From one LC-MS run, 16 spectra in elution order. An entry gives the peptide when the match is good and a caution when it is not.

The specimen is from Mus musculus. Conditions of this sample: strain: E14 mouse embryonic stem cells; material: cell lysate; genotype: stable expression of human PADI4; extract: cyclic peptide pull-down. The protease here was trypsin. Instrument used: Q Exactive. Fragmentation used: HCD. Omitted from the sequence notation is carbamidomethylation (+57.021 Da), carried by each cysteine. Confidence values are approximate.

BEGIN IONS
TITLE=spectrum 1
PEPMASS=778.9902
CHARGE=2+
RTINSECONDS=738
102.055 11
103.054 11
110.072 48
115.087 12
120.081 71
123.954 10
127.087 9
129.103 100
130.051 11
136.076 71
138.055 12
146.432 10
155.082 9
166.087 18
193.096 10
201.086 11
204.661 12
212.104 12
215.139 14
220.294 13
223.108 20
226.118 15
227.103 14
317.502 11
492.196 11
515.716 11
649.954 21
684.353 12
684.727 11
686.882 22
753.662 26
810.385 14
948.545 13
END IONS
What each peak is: no ion series assigned
Peptide call: no peptide assigned
Observed mass: 1555.966 Da

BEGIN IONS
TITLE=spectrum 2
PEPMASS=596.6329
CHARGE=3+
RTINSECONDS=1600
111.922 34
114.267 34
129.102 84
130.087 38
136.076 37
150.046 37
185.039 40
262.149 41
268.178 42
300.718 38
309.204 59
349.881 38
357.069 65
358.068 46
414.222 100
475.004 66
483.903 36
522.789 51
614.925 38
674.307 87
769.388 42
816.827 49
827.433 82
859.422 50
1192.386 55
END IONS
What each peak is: y7 827.43 | y7(2+) 414.22 | b6 674.31 | y1-18 129.10 | y1-17 130.09 | b7-18 769.39
Peptide call: KSQSENLSSPQNNQVK
Posterior probability: 0.60
Also possible: something unlisted 0.40
Observed mass: 1786.877 Da

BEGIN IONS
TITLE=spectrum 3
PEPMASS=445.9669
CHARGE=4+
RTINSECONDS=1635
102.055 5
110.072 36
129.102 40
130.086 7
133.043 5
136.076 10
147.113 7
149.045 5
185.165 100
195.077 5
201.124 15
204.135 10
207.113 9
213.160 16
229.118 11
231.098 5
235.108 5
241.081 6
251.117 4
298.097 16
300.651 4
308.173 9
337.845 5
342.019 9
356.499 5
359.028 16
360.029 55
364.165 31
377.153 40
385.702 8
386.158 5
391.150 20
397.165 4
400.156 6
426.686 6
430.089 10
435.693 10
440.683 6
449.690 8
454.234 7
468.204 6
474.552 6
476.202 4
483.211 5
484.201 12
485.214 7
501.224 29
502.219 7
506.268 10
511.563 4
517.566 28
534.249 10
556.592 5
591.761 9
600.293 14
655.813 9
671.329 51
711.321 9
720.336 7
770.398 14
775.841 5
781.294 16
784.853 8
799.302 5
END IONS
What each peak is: y1 147.11 | y2 204.14 | y3 364.17 | y4 501.22 | y4(2+) 251.12 | y5 600.29 | y5(2+) 300.65 | y6 671.33 | y7 770.40 | y7(2+) 385.70 | y8(2+) 454.23 | y9(2+) 534.25 | y9(3+) 356.50 | y10(2+) 591.76 | y11(2+) 655.81 | y12(2+) 720.34 | y13(2+) 784.85 | y14(3+) 556.59 | b2 213.16 | y1-18 129.10 | y1-17 130.09 | y4-18 483.21 | y4-17 484.20 | y12-18(2+) 711.32 | y13-18(2+) 775.84 | a2 185.17 | int(VE-28) 201.12 | int(VE) 229.12 | int(CH) 298.10 | int(HVA) 308.17 | int(CHV) 397.17 | int(CHVA) 468.20 | int(EEKD) 502.22 | Imm-E 102.06 | Imm-H 110.07 | Imm-C(cam) 133.04
Peptide call: LVEEKDCHVAVHCGK
Posterior probability: 0.99
PTMs: only the fixed ones
Precursor error: -0.6 ppm
Explained intensity: 63%
Observed mass: 1779.838 Da
Order not fixed by the main ion series: none

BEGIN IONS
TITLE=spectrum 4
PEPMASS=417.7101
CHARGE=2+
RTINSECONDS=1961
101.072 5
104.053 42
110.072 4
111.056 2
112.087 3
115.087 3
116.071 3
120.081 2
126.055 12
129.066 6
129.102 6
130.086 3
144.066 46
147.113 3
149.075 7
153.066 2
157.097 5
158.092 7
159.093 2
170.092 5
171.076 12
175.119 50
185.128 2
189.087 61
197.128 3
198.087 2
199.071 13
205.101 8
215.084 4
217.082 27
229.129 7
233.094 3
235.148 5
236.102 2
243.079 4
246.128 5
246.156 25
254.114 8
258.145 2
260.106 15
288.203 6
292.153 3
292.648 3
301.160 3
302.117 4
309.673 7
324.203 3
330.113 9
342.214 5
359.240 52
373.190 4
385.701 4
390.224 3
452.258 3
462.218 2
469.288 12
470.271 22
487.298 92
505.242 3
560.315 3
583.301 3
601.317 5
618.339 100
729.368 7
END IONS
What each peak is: y1 175.12 | y2 246.16 | y3 359.24 | y4 487.30 | y5 618.34 | y5(2+) 309.67 | b2 217.08 | y1-17 158.09 | y2-17 229.13 | y3-17 342.21 | y4-18 469.29 | y4-17 470.27 | y5-17 601.32 | y5-17(2+) 301.16 | b2-18 199.07 | b3-18 330.11 | a2 189.09 | int(LA) 185.13 | int(TM-28) 205.10 | int(TM-18) 215.08 | int(TM) 233.09 | int(MQ) 260.11 | int(MQL) 373.19 | Imm-Q 101.07 | Imm-M 104.05 | Imm-R-17 112.09
Peptide call: DTMQLAR
Posterior probability: 0.99
PTMs: none
Precursor error: -1.1 ppm
Explained intensity: 74%
Observed mass: 833.406 Da
Order not fixed by the main ion series: D1-T2

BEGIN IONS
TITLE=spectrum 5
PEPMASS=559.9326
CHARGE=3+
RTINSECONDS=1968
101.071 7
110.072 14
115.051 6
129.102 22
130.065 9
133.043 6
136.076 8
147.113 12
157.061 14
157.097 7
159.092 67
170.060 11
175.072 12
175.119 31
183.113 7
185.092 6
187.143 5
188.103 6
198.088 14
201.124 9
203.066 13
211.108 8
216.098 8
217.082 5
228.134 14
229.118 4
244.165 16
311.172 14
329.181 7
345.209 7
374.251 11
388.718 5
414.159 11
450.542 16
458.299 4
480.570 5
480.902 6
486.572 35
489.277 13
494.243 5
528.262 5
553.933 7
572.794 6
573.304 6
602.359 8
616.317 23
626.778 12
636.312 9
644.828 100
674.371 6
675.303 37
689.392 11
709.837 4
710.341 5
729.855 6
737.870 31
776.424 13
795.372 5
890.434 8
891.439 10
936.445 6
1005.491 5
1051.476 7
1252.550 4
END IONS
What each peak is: y1 175.12 | y3 374.25 | y4 489.28 | y5 602.36 | y6 689.39 | y7 776.42 | y7(2+) 388.72 | y8 936.45 | y9 1051.48 | y11 1252.55 | y11(2+) 626.78 | y12(2+) 675.30 | y12(3+) 450.54 | b2 216.10 | b3 329.18 | b2-18 198.09 | b3-18 311.17 | a1 101.07 | a2 188.10 | prec-18(3+) 553.93 | int(PSND) 414.16 | Imm-C(cam) 133.04
Peptide call: QSIPSNDCSSLDAKR
Posterior probability: 0.99
PTMs: only the fixed ones
Precursor error: -1.7 ppm
Explained intensity: 31%
Observed mass: 1676.776 Da
Order not fixed by the main ion series: Q1-S2, S5-N6, A13-K14

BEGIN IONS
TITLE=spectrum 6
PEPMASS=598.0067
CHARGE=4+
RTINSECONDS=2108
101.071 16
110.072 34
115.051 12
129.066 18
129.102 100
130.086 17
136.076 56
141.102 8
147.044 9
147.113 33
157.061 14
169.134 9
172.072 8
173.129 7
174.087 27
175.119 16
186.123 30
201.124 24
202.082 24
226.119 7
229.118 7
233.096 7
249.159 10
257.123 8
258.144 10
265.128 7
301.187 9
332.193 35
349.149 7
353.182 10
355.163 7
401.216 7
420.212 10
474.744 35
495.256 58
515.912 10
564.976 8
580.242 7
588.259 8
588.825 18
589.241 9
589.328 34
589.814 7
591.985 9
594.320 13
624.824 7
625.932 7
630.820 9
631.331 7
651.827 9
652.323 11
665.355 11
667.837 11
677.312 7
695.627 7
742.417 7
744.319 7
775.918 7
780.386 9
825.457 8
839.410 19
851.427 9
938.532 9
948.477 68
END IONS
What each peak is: no ion series assigned
Peptide call: no reliable match
Observed mass: 2387.998 Da

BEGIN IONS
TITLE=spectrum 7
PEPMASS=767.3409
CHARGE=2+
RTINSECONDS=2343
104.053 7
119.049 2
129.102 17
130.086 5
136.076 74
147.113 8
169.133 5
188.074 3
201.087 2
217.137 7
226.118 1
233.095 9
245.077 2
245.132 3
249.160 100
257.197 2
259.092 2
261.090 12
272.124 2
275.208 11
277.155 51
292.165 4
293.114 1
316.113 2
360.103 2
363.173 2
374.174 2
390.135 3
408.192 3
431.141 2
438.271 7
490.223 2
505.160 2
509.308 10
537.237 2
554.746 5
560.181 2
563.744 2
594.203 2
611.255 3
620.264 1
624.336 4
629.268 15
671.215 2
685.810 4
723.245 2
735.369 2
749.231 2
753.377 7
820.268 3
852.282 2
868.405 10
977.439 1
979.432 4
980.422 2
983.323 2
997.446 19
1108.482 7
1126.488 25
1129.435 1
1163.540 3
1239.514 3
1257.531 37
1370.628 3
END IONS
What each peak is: y1 147.11 | y2 275.21 | y3 438.27 | y4 509.31 | y5 624.34 | y6 753.38 | y7 868.41 | y8 997.45 | y9 1126.49 | y9(2+) 563.74 | y10 1257.53 | y10(2+) 629.27 | y11(2+) 685.81 | b2 277.16 | b3 408.19 | b4 537.24 | y1-18 129.10 | y1-17 130.09 | y2-18 257.20 | y6-18 735.37 | y8-18 979.43 | y8-17 980.42 | y8-18(2+) 490.22 | y9-18 1108.48 | y9-18(2+) 554.75 | y10-18 1239.51 | y10-18(2+) 620.26 | a2 249.16 | int(LM-28) 217.14 | int(ME-28) 233.10 | int(ED) 245.08 | int(LM) 245.13 | int(EE) 259.09 | int(ME) 261.09 | int(YK) 292.17 | int(EDA) 316.11 | int(DED) 360.10 | int(LME) 374.17 | int(MEE) 390.14 | int(DEDA) 431.14 | int(MEED) 505.16 | Imm-M 104.05 | Imm-Y 136.08
Peptide call: YLMEEDEDAYKK
Posterior probability: 0.99
PTMs: none
Precursor error: -2.1 ppm
Explained intensity: 92%
Observed mass: 1532.667 Da
Order not fixed by the main ion series: none

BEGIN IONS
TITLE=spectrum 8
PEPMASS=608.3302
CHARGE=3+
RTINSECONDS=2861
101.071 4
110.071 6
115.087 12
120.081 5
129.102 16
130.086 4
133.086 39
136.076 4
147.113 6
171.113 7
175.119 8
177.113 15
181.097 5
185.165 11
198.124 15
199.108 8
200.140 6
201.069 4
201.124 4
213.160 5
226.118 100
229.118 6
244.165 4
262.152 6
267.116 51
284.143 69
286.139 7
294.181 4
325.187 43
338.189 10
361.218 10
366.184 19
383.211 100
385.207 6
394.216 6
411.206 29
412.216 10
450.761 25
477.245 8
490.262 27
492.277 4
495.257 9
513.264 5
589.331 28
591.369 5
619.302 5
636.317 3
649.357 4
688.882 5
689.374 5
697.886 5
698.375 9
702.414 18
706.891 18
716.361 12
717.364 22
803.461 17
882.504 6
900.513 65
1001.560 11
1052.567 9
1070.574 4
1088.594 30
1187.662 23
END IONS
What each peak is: no ion series assigned
Peptide call: no confident match
Observed mass: 1821.969 Da

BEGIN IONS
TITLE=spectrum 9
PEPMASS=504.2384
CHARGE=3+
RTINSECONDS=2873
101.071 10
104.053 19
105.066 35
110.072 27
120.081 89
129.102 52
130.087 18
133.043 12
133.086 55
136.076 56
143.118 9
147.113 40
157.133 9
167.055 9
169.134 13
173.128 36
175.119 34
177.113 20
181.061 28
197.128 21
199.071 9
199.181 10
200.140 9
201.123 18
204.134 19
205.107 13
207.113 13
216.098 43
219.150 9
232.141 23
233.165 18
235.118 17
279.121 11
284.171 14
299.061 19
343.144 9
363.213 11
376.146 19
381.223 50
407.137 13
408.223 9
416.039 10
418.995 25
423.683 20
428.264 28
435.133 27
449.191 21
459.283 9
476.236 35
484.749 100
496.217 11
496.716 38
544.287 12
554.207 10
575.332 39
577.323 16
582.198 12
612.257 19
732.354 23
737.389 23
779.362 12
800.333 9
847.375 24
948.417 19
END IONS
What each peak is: no ion series assigned
Peptide call: unassigned
Observed mass: 1509.693 Da

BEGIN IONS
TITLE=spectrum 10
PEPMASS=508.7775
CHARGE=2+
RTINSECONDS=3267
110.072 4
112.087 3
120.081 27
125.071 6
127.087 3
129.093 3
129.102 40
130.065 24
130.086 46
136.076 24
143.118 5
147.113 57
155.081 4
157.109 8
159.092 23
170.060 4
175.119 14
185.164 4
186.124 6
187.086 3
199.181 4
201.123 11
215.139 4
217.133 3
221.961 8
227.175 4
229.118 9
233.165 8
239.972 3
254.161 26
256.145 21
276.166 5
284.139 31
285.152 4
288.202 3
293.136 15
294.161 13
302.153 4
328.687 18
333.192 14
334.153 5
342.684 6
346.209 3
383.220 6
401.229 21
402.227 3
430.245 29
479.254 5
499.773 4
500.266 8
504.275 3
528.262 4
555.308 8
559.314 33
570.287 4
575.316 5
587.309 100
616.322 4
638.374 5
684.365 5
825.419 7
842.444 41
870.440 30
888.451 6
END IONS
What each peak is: y1 147.11 | y2 333.19 | y3 430.25 | y4 616.32 | b2 254.16 | b3 401.23 | b4 587.31 | b4(2+) 294.16 | b5 684.37 | b5(2+) 342.68 | b6 870.44 | y1-18 129.10 | y1-17 130.09 | b3-18 383.22 | b4-17 570.29 | b4-18(2+) 285.15 | a4 559.31 | a6 842.44 | prec-18(2+) 499.77 | prec-17(2+) 500.27 | int(WP-28) 256.15 | int(WP) 284.14 | int(FW) 334.15 | int(PFWP) 528.26 | Imm-R-17 112.09 | Imm-F 120.08 | Imm-W 159.09
Peptide call: RPFWPWK
Posterior probability: 0.99
PTMs: none
Precursor error: +1.2 ppm
Explained intensity: 70%
Observed mass: 1015.540 Da
Order not fixed by the main ion series: R1-P2

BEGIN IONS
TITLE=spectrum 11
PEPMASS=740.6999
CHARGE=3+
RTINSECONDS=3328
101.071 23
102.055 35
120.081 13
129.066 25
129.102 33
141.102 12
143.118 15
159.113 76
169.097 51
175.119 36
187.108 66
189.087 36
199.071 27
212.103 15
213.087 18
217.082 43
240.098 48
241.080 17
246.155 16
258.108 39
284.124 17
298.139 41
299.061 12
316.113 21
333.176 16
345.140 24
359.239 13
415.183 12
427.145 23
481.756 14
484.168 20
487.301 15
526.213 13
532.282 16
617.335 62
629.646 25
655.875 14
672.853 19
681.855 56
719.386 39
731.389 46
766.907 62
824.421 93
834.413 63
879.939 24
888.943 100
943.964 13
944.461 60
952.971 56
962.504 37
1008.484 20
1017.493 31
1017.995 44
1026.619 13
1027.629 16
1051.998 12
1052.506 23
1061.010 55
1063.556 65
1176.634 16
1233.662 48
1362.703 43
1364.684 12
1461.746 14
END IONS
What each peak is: y1 175.12 | y2 246.16 | y3 359.24 | y4 487.30 | y6 719.39 | y7 834.41 | y8 962.50 | y8(2+) 481.76 | y9 1063.56 | y9(2+) 532.28 | y10 1176.63 | y11 1233.66 | y11(2+) 617.34 | y12 1362.70 | y12(2+) 681.86 | y13(2+) 731.39 | y14(2+) 766.91 | y15(2+) 824.42 | y16(2+) 888.94 | y17(2+) 952.97 | y18(2+) 1017.49 | y19(2+) 1061.01 | b2 187.11 | y12-18(2+) 672.85 | y16-18(2+) 879.94 | y17-18(2+) 943.96 | y17-17(2+) 944.46 | y18-18(2+) 1008.48 | y19-18(2+) 1052.00 | b2-18 169.10 | b3-18 298.14 | a2 159.11 | int(SE-28) 189.09 | int(SE-18) 199.07 | int(SE) 217.08 | int(EQ-18) 240.10 | int(EQ) 258.11 | int(EDA) 316.11 | int(SEQ) 345.14 | int(EDAV) 415.18 | Imm-Q 101.07 | Imm-E 102.06 | y18(2+) iso1 1018.00 | y19-18(2+) iso1 1052.51
Peptide call: VSEQEDAVEGLTKDTMQLAR
Posterior probability: 0.99
PTMs: none
Precursor error: +1.8 ppm
Explained intensity: 84%
Observed mass: 2219.078 Da
Order not fixed by the main ion series: T15-M16

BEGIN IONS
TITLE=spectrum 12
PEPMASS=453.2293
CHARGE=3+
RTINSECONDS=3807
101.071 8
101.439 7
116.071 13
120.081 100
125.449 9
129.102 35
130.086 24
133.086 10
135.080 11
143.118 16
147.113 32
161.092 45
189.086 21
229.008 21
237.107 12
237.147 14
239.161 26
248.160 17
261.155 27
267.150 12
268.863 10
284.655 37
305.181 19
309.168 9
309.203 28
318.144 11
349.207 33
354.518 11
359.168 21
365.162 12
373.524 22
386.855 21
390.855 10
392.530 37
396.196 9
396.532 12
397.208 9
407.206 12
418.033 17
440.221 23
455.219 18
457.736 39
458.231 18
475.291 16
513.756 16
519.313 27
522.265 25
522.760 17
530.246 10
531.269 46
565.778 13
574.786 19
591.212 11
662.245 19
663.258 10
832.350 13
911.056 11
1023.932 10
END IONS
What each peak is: no ion series assigned
Peptide call: no confident match
Observed mass: 1356.666 Da

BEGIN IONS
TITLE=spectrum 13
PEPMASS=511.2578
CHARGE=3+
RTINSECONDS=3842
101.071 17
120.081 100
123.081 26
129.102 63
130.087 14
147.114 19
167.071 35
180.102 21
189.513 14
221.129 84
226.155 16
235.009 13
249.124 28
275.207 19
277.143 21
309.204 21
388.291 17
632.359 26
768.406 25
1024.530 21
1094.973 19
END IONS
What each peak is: y1 147.11 | y2 275.21 | y3 388.29 | y5 632.36 | b2 249.12 | y1-18 129.10 | y1-17 130.09 | a2 221.13 | Imm-F 120.08
Peptide call: TFLMM(ox)M(ox)IEDIKK
Posterior probability: 0.35
Also possible: TFLM(ox)MM(ox)IEDIKK 0.30; TFLM(ox)M(ox)MIEDIKK 0.25
Observed mass: 1530.752 Da

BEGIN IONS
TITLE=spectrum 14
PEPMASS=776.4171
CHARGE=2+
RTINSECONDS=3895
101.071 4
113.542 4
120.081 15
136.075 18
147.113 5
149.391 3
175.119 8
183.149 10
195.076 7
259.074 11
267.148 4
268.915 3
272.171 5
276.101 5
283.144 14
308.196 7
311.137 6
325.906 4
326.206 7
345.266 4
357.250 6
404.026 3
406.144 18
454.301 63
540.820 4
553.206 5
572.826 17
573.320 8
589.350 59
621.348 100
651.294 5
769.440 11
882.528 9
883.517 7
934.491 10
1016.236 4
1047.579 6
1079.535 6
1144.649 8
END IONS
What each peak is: y1 175.12 | y8 934.49 | y9 1047.58 | y10 1144.65 | y10(2+) 572.83 | y11(2+) 621.35 | b2 311.14 | y10-64(2+) 540.82 | y11-64(2+) 589.35 | a2 283.14 | int(PPL) 308.20 | Imm-F 120.08 | Imm-Y 136.08
Peptide call: YFPPLGSIM(ox)ILER
Posterior probability: 0.80
Also possible: something unlisted 0.20
Observed mass: 1550.820 Da

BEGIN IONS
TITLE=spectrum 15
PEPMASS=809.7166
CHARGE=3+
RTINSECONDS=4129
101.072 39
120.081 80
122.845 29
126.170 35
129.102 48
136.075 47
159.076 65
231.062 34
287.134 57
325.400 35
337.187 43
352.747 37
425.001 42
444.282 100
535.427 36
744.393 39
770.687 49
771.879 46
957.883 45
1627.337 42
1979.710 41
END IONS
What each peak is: y4 444.28 | b2 159.08 | b3 287.13 | y1-18 129.10 | Imm-Q 101.07 | Imm-F 120.08 | Imm-Y 136.08
Peptide call: TGQYSDAINSFEHIMSMAPSLK
Posterior probability: 0.60
Also possible: something unlisted 0.40
Observed mass: 2426.128 Da

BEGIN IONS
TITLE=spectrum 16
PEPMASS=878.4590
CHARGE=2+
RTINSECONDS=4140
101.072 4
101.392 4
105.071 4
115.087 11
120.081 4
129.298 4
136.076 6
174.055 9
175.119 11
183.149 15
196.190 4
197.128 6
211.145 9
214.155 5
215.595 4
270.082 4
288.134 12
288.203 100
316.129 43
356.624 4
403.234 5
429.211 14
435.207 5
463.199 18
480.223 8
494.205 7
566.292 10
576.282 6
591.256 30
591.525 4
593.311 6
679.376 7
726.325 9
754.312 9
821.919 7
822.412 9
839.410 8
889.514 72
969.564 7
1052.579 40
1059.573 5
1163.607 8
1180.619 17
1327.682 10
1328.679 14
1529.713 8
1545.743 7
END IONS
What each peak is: no ion series assigned
Peptide call: none found
Observed mass: 1754.903 Da